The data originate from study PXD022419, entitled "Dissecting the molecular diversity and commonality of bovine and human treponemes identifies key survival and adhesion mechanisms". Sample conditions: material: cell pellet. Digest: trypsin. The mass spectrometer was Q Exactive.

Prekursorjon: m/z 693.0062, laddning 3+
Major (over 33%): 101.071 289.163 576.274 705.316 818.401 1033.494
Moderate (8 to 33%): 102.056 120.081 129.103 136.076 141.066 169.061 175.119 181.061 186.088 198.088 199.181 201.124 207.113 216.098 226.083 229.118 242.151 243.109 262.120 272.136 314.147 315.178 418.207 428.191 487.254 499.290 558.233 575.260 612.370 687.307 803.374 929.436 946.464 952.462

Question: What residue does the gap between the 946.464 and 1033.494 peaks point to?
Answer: The observed gap, 87.030, agrees with the residue mass of serine (S), 87.032.

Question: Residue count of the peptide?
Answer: It has 18 residues.

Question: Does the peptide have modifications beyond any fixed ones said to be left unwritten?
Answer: None to report.

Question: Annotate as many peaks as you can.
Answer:
175.119  y1 +R
289.163  y2 +N
418.207  y3 +E
576.274  y5 +GT
705.316  y6 +E
818.401  y7 +L
946.464  y8 +Q
1033.494  y9 +S
186.088  b2 +AN
314.147  b3 +Q
428.191  b4 +N
575.260  b5 +F
803.374  b7 +LD
272.136  y2-NH3
687.307  y6-H2O
929.436  y8-NH3
169.061  b2-NH3
558.233  b5-NH3
198.088  internal-QS-H2O
201.124  internal-LD-CO
216.098  internal-QS
229.118  internal-LD
242.151  internal-LQ
243.109  internal-NQ
262.120  internal-NF
101.071  immonium Q
102.056  immonium E
120.081  immonium F

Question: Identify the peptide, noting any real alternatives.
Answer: {"ANQNFLDLQSQLEGTENR": "very strong"}

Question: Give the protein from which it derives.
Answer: LemA family protein (lemA, A0A0B7H0X4, Treponema phagedenis), residues 132 to 149.

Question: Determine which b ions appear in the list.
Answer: b2, b3, b4, b5 and b7.